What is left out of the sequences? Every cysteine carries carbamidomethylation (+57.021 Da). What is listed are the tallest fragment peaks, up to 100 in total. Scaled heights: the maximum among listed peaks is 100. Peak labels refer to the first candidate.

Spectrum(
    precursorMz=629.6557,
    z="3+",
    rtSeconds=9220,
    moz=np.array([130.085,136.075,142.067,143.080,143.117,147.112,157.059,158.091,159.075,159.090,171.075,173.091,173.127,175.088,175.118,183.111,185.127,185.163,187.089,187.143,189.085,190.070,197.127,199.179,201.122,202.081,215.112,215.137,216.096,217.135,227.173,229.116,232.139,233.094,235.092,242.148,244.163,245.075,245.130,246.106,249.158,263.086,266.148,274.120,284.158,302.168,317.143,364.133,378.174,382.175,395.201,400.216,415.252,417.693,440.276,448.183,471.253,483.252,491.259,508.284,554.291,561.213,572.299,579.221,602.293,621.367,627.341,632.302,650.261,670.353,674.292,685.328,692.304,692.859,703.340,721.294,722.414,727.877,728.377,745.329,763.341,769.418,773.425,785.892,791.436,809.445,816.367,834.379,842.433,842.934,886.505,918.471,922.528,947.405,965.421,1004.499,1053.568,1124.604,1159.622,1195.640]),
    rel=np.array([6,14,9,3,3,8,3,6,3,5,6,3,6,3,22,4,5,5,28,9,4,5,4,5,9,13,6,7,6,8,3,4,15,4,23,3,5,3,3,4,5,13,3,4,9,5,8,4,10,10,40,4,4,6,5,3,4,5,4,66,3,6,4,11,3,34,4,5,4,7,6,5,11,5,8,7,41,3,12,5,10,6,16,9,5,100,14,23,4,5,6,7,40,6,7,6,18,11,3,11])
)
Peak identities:
175.118: y1
232.139: y2
395.201: y3
508.284: y4
621.367: y5
722.414: y6
809.445: y7
922.528: y8
1053.568: y9
1124.604: y10
1195.640: y11
263.086: b2
364.133: b3
579.221: b6
692.304: b7
763.341: b8
834.379: b9
965.421: b10
158.091: y1-NH3
215.112: y2-NH3
378.174: y3-NH3
491.259: y4-NH3
791.436: y7-H2O
554.291: y10-NH3++
245.075: b2-H2O
561.213: b6-H2O
674.292: b7-H2O
745.329: b8-H2O
816.367: b9-H2O
947.405: b10-H2O
235.092: a2
143.080: internal AA
171.075: internal TS-H2O
173.127: internal LS-CO
183.111: internal LS-H2O
185.127: internal AI
187.143: internal TI-CO
189.085: internal TS
197.127: internal TI-H2O
199.179: internal IL-CO
201.122: internal LS
215.137: internal TI
216.096: internal SGA
217.135: internal ML-CO
227.173: internal IL
233.094: internal MT
242.148: internal GAI
245.130: internal ML
246.106: internal TSG
274.120: internal AAM
284.158: internal LST-H2O
302.168: internal LST
317.143: internal TSGA
415.252: internal LSTI
136.075: Y immonium
Leading candidate: MMTSGAIAAMLSTILYGR
Match confidence: firm
PTMs: none; Molecular formula: C81H139N21O24S3; Share of listed intensity explained: 72%; Cleavages seen: 14 of 17; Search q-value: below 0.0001; From protein: Proteasome subunit beta (PSMB1, A0A671U3W2); Residues: 106-123; Stretches of unproven order: S4-A6

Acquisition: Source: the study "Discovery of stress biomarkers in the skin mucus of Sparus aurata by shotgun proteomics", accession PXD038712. The material is from Sparus aurata. The proteins were cleaved with trypsin. Acquired on Q Exactive.